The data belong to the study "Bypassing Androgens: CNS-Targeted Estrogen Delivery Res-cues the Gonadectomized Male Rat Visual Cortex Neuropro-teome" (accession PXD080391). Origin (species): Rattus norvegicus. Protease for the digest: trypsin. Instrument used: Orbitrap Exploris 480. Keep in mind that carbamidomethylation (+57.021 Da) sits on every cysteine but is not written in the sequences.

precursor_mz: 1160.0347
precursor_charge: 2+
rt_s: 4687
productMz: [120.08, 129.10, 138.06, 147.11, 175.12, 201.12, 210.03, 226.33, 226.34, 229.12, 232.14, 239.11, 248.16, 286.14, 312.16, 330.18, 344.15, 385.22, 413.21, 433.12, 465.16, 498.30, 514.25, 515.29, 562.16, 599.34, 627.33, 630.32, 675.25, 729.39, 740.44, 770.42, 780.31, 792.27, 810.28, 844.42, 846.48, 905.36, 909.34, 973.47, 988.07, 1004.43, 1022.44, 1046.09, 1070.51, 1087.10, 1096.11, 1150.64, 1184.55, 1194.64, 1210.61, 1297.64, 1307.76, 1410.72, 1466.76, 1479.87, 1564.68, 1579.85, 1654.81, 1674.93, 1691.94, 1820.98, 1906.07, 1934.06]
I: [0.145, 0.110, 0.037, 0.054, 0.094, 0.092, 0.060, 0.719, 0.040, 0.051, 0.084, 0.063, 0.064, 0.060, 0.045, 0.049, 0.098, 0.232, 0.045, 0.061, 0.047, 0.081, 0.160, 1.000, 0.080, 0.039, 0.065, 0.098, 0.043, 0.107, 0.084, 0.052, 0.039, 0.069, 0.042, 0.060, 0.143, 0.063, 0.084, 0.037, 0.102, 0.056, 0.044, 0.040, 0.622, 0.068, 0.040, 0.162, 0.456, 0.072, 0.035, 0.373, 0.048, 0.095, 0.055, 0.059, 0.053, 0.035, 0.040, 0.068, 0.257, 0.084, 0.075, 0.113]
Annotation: y1+ (175.12), y2+ (232.14), y5+ (515.29), y6+ (630.32), y7+ (729.39), y8+ (844.42), y9+ (973.47), y10+ (1070.51), y11+ (1184.55), y12+ (1297.64), y13+ (1410.72), b2+ (201.12), b7+ (780.31), b8+ (909.34), b9+ (1022.44), b3-H2O+ (330.18), int VDP (312.16), int EDV (344.15), int SDDD (433.12), int FSDD (465.16), immonium F (120.08)
Peptide: VTFSDDDEIINPEDVDPSVGR
Match probability: 99%
Elemental formula: C98H151N25O40; Backbone bonds with an ion: 13 of 20; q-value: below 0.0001; Protein match: Nuclear inhibitor of protein phosphatase 1 (Ppp1r8, A0A0G2JWS4); Organism: Rattus norvegicus; Measured neutral mass: 2318.055 Da; Stretches of unproven order: V1-T2, F3-D7, P17-V19